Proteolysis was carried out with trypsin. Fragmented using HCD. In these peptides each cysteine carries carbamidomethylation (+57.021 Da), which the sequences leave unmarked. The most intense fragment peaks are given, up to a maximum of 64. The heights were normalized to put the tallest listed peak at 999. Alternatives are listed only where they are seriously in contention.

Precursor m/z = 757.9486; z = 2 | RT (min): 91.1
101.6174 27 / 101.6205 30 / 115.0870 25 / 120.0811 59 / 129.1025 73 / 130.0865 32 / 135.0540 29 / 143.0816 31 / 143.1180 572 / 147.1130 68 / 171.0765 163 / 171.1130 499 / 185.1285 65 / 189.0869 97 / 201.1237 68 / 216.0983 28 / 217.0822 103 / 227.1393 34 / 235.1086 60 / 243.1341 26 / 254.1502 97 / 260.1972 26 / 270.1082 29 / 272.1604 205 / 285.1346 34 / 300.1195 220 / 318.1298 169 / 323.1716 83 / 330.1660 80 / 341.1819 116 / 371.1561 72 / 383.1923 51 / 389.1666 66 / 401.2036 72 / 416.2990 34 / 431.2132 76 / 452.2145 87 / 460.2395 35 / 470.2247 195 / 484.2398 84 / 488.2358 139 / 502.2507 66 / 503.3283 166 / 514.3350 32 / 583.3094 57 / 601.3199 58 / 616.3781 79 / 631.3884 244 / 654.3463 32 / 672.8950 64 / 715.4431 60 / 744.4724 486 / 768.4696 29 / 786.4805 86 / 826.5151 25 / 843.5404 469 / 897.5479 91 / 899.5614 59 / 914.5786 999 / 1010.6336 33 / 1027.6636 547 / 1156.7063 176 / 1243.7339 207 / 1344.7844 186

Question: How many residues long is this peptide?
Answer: Its length is 14 residues.

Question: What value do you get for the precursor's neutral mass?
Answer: Neutral mass = 2 × (m/z − 1.00728) = 1513.883 Da.

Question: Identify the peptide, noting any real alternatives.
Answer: AVTSEIAVLQSRLK (prob. 99%)

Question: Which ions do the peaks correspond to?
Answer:
129.1025  y1-H2O
130.0865  y1-NH3
143.1180  a2
147.1130  y1
171.0765  internal-TS-H2O
171.1130  b2
185.1285  internal-IA
189.0869  internal-TS
201.1237  internal-VT
216.0983  internal-QS
217.0822  internal-SE
243.1341  internal-EI
254.1502  b3-H2O
260.1972  y2
272.1604  b3
300.1195  internal-TSE-H2O
318.1298  internal-TSE
330.1660  internal-SEI
341.1819  b4-H2O
401.2036  internal-SEIA
416.2990  y3
431.2132  internal-TSEI
460.2395  a5
470.2247  b5-H2O
488.2358  b5
503.3283  y4
514.3350  y9 2+
583.3094  b6-H2O
601.3199  b6
631.3884  y5
654.3463  b7-H2O
672.8950  y12 2+
744.4724  y6
826.5151  y7-NH3
843.5404  y7
897.5479  y8-NH3
914.5786  y8
1010.6336  y9-NH3
1027.6636  y9
1156.7063  y10
1243.7339  y11
1344.7844  y12

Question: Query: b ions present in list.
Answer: b2, b3, b5 and b6.

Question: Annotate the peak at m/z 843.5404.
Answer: m/z 843.5404: y7, the last 7 residues (VLQSRLK), charge 1+.

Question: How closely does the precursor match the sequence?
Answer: m/z calculated: 757.9487. Resulting error: -0.1 ppm.

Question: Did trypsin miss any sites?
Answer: Missed after R12; count 1.